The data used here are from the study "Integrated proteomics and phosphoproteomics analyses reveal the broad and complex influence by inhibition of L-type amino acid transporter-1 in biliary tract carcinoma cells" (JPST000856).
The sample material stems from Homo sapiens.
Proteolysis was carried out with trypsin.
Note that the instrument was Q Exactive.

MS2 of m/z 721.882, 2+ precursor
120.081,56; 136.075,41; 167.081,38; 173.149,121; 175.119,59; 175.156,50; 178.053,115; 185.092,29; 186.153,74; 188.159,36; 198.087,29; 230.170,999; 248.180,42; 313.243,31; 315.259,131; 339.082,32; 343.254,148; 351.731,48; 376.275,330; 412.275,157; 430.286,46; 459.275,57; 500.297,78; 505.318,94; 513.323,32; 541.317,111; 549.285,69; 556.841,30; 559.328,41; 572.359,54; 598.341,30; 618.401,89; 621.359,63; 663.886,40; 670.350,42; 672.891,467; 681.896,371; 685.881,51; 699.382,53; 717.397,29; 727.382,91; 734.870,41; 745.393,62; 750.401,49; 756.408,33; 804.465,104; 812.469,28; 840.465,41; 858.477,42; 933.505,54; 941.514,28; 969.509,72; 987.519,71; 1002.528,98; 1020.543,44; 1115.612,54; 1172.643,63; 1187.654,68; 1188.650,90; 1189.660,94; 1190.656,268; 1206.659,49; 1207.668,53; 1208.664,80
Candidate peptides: {"(tmt)-LS(ph)EGELEK(tmt)": "firm"}
Modified residues: a TMT 6/10/11-plex tag on the N-terminus, phosphorylation on S2 and a TMT 6/10/11-plex tag on K8 | Monoisotopic mass: 1441.7471 Da | Matched intensity: 50% | Cleavages seen: 6 of 7 | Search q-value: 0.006 | Termini: one end was not made by the enzyme | Order not shown by the fragments: G4-E5
Annotation: 376.275 y1, 505.318 y2, 618.401 y3, 804.465 y5, 933.505 y6, 343.254 b1, 1002.528 y7-H3PO4, 412.275 b2-H3PO4, 541.317 b3-H3PO4, 598.341 b4-H3PO4, 727.382 b5-H3PO4, 840.465 b6-H3PO4, 969.509 b7-H3PO4, 315.259 a1, 672.891 p-H3PO4²⁺, 230.170 intact tag